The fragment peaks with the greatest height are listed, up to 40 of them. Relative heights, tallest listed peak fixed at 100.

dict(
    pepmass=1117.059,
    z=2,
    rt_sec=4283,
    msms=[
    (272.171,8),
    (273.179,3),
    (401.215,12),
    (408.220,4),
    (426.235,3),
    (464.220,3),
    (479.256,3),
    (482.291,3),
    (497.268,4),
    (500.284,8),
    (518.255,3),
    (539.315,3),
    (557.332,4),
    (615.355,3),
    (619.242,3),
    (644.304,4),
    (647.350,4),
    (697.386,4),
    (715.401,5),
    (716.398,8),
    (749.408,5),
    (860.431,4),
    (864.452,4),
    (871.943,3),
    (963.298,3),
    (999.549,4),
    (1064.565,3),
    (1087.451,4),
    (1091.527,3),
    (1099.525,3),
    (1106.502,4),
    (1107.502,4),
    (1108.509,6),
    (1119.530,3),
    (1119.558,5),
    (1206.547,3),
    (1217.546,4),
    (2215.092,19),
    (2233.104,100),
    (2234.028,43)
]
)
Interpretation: GSVISLASGNLQDENTFVEPR
Reliability: probable, 90%
Modifications: none
Chemical formula: C95H153N27O35
Intensity explained: 50%
Protein match: non-reducing end alpha-L-arabinofuranosidase (Fjoh_3113, A5FF88)
Protein positions: 608-628
Observed mass: 2232.103 Da
Annotated peaks: 272.171 [y2] | 401.215 [y3] | 426.235 [b5-H2O] | 500.284 [y4] | 539.315 [b6-H2O] | 557.332 [b6] | 647.350 [y5] | 697.386 [b8-H2O] | 715.401 [b8] | 999.549 [b11] | 1217.546 [y10-NH3] | 2233.104 [p]

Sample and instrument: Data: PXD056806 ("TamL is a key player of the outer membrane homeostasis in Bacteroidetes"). Organism: Flavobacterium johnsoniae. Sample details: medium: CYE medium. Peptides were produced with trypsin as the protease. Measured on timsTOF Pro.